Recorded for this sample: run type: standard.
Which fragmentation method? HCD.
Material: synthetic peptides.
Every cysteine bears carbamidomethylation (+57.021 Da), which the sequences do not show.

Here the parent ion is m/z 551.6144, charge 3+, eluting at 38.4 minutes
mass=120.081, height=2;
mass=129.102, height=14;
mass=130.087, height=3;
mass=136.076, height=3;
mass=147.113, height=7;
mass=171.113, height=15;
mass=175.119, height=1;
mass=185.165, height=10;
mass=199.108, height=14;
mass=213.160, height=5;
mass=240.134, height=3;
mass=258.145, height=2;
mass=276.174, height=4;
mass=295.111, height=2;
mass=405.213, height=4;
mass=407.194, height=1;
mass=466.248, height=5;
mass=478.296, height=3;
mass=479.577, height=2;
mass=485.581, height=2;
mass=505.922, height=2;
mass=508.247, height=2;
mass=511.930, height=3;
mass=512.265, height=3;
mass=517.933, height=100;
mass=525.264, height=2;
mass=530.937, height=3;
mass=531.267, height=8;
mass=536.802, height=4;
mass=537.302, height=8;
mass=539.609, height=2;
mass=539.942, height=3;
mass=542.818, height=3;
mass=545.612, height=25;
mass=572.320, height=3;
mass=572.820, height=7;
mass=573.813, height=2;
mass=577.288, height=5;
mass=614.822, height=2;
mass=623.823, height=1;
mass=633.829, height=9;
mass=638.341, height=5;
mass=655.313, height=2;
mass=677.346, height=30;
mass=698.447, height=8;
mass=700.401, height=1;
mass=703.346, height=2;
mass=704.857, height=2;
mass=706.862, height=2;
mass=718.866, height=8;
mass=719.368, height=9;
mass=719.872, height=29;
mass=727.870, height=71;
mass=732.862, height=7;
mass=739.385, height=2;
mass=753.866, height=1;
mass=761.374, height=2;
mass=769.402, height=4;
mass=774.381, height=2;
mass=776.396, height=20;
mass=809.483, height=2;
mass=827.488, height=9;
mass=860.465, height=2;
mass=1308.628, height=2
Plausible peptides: {"TPTSLNIRDFTMEK": "99%"}
Mods: none
Molecular formula: C71H117N19O24S
Precursor mass error: -1.6 ppm
Neutral mass: 1651.821 Da
Order not fixed by the main ion series: N6-D9, M12-E13
Interpreted peaks: 517.933 y(13)^3+; 727.870 y(12)^2+; 677.346 y(11)^2+; 545.612 prec-H2O^3+; 776.396 y(13)^2+; 171.113 a(2); 129.102 y(1)-H2O; 199.108 b(2); 719.368 y(12)-H2O^2+ 13C; 633.829 y(10)^2+; 718.866 y(12)-H2O^2+; 147.113 y(1); 577.288 y(9)^2+; 130.087 y(1)-NH3; 258.145 y(2)-H2O; 655.313 y(5); 120.081 immonium F; 508.247 y(4); 485.581 y(12)^3+; 614.822 b(11)-H2O^2+; 753.866 b(13)^2+; 623.823 b(11)^2+; 407.194 y(3)